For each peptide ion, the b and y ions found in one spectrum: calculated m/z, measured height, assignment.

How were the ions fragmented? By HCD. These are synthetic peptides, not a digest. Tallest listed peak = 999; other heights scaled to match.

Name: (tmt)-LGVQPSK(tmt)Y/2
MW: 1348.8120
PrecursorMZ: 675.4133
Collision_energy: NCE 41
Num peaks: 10
343.254 360 b1
400.276 529 b2
499.344 539 b3
539.339 130 y2
626.371 140 y3
627.403 609 b4
723.424 999 y4
811.488 50 b6
851.482 110 y5
1007.572 170 y7

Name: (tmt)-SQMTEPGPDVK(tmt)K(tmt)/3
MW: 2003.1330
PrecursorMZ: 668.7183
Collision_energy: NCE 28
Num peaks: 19
317.202 50 b1
367.270 30 y2^2
376.276 70 y1
416.805 939 y3^2
445.261 70 b2
522.845 120 y5^2
576.301 40 b3
599.882 999 y7^2
664.403 60 y8^2
677.349 60 b4
714.927 70 y9^2
733.534 30 y2
780.447 40 y10^2
806.392 350 b5
814.940 40 b11^2
844.476 40 y11^2
960.466 30 b7
1172.546 130 b9
1198.756 40 y7

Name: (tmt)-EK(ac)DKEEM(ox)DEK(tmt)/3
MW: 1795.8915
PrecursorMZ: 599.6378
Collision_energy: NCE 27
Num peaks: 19
310.676 40 y3^2
376.276 629 y1
384.194 420 y4^2
386.724 130 b4^2
448.715 170 y5^2
451.245 180 b5^2
505.318 500 y2
513.237 50 y6^2
515.766 220 b6^2
589.284 160 b7^2
620.345 999 y3
646.798 70 b8^2
711.319 40 b9^2
767.381 539 y4
772.440 50 b4
896.423 200 y5
901.483 100 b5
1025.466 50 y6
1030.525 60 b6

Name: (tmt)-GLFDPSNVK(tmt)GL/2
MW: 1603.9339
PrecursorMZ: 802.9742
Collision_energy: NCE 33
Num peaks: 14
287.192 70 b1
400.276 140 b2
546.381 110 y3
547.344 90 b3
645.450 20 y4
662.371 999 b4
708.916 180 b9^2
737.427 60 b10^2
759.493 20 y5
943.577 589 y7
960.499 20 b7
1058.604 50 y8
1059.567 40 b8
1205.673 30 y9

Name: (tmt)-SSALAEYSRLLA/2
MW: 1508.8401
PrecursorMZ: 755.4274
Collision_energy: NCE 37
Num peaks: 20
203.139 160 y2
317.202 430 b1
404.234 320 b2
472.324 70 y4
475.271 589 b3
559.356 110 y5
588.355 629 b4
597.819 769 b9^2
654.361 250 b10^2
659.393 569 b5
710.904 330 b11^2
722.420 370 y6
788.435 999 b6
851.462 100 y7
922.499 240 y8
951.498 170 b7
1035.583 120 y9
1038.531 120 b8
1106.620 130 y10
1193.652 180 y11

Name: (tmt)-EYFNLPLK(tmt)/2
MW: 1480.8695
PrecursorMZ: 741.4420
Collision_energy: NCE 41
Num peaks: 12
359.213 699 b1
376.276 999 y1
489.360 130 y2
522.276 400 b2
586.413 939 y3
669.345 280 b3
699.497 120 y4
783.387 749 b4
813.540 80 y5
896.472 250 b5
960.608 40 y6
1106.608 50 b7

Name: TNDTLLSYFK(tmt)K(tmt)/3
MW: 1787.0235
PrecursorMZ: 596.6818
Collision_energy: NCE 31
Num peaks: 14
216.098 100 b2
331.125 120 b3
367.270 50 y2^2
376.276 250 y1
432.173 70 b4
440.805 150 y3^2
522.336 260 y4^2
545.257 30 b5
565.852 819 y5^2
622.394 999 y6^2
678.936 390 y7^2
729.460 260 y8^2
786.974 350 y9^2
843.995 30 y10^2